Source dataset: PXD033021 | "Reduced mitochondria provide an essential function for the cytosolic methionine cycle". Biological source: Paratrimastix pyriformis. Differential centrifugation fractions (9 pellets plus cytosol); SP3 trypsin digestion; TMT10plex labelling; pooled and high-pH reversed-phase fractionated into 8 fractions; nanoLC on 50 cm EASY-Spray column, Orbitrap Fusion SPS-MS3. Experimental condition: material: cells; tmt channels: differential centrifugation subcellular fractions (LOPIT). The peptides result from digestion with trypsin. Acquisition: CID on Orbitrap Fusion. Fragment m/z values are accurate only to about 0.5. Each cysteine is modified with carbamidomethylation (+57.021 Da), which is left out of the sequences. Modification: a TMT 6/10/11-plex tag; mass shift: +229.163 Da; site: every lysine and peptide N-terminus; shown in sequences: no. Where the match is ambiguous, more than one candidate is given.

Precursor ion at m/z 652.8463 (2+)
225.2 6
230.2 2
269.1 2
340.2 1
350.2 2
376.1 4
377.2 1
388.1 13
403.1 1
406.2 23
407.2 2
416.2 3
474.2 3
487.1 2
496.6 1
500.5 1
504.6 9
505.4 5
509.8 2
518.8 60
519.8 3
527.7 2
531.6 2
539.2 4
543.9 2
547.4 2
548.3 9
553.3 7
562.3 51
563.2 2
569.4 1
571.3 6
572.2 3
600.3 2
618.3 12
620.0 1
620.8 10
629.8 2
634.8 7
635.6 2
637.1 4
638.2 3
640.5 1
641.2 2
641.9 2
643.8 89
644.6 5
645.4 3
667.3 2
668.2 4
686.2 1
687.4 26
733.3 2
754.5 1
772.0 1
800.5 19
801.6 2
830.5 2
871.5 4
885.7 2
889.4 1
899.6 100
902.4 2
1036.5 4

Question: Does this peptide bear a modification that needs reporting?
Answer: Negative.

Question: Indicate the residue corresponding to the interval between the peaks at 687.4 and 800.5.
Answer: The gap equals 113.1 and corresponds to leucine or isoleucine (L/I), which has a residue mass of 113.1.

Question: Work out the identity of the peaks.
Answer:
mz,ion
388.1,y3-H2O or a1
406.2,y3
407.2,y3 13C
416.2,b1
518.8,b7 2+
562.3,b8 2+
618.3,y5
643.8,prec-H2O 2+
687.4,b4
800.5,b5
801.6,b5 13C
899.6,b6
1036.5,b7

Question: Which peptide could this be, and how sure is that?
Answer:
#1 WGVDLVHSY	99%

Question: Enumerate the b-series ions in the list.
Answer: b1, b4, b5, b6, b7 and b8.